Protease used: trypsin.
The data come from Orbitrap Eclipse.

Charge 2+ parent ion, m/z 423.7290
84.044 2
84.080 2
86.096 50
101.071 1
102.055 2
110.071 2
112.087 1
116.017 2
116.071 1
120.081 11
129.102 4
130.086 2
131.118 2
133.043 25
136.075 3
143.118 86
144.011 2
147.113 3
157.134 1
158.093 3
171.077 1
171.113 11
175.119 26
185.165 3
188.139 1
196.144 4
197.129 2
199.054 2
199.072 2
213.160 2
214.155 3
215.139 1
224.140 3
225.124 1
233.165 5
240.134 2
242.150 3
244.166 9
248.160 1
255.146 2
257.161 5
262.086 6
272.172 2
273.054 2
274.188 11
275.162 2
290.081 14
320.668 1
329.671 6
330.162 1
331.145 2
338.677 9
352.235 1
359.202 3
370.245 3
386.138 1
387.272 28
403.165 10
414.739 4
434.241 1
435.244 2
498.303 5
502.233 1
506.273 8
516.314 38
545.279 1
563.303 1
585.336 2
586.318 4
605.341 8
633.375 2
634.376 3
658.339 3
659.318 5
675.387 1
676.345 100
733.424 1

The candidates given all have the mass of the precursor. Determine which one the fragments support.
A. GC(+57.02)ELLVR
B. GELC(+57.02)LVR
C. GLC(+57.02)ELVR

(C)

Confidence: firm
Fragment annotation: 84.044: immonium E-H2O; 86.096: immonium L/I; 102.055: immonium E; 112.087: immonium R-NH3; 133.043: immonium C(cam); 143.118: a2; 158.093: y1-NH3; 171.113: b2; 175.119: y1; 185.165: internal LV-CO; 213.160: internal LV; 257.161: y2-NH3; 262.086: internal C(+57.02)E-CO; 274.188: y2; 290.081: internal C(+57.02)E; 329.671: y5-H2O++; 330.162: y5-NH3++; 331.145: b3; 338.677: y5++; 370.245: y3-NH3; 387.272: y3; 403.165: internal LC(+57.02)E; 498.303: y4-H2O; 502.233: internal C(+57.02)ELV; 516.314: y4; 658.339: y5-H2O; 659.318: y5-NH3; 676.345: y5